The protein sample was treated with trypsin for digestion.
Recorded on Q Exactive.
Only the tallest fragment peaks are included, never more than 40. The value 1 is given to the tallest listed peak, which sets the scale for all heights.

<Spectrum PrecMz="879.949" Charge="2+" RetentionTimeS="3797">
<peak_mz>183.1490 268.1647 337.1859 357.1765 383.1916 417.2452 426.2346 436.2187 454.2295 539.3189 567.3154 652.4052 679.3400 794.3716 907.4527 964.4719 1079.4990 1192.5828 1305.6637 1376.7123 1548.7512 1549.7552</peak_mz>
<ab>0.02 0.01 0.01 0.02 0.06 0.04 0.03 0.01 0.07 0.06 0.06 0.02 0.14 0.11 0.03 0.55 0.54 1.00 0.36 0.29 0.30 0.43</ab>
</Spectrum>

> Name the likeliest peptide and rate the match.
PLGDAILDGIDFDIER (confident)

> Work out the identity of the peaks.
y10+ at 1192.5828, y8+ at 964.4719, y9+ at 1079.4990, y14+ iso1 at 1549.7552, y11+ at 1305.6637, y14+ at 1548.7512, y12+ at 1376.7123, y5+ at 679.3400, y6+ at 794.3716, b5+ at 454.2295, a6+ at 539.3189, b4+ at 383.1916, b6+ at 567.3154, y3+ at 417.2452, y7+ at 907.4527, a5+ at 426.2346, a2+ at 183.1490, LGDA internal at 357.1765, b5-H2O+ at 436.2187, b3+ at 268.1647

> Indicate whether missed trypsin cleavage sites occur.
No, none.

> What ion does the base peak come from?
mz=1192.5828; ion=y10+; description=the last 10 residues (LDGIDFDIER), charge 1+